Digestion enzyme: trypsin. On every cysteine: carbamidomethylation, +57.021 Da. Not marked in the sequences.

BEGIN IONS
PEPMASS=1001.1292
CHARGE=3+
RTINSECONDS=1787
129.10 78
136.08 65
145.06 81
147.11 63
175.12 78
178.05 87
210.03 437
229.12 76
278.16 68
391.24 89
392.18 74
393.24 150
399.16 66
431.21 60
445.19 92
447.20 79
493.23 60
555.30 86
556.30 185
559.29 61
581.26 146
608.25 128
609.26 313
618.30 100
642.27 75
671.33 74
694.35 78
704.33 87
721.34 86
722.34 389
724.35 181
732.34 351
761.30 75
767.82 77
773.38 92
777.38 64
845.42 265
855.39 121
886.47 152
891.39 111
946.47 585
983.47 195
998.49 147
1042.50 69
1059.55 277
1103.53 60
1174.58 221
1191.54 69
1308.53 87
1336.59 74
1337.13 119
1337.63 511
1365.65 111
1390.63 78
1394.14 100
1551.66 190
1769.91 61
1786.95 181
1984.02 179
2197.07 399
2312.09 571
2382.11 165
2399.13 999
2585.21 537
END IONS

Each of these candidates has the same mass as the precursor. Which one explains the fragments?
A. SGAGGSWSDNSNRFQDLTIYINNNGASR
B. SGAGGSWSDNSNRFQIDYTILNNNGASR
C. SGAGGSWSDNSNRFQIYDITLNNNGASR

C
A count of matched b and y ions gives 11 for A, 13 for B and 15 for C.

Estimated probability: 99%
Identified fragments: y21 at 2399.13, y9 at 946.47, y20 at 2312.09, y22 at 2585.21, y12 at 1337.63, y19 at 2197.07, y7 at 732.34, y10 at 1059.55, y8 at 845.42, y11 at 1174.58, b15 at 1551.66, y21-NH3 at 2382.11, y17 2+ at 998.49, y6 at 618.30, b2 at 145.06, y1 at 175.12, b15-NH3 2+ at 767.82, internal DI at 229.12, internal IYD at 392.18, y21-NH3 2+ at 1191.54, b6-H2O at 399.16, Y immonium at 136.08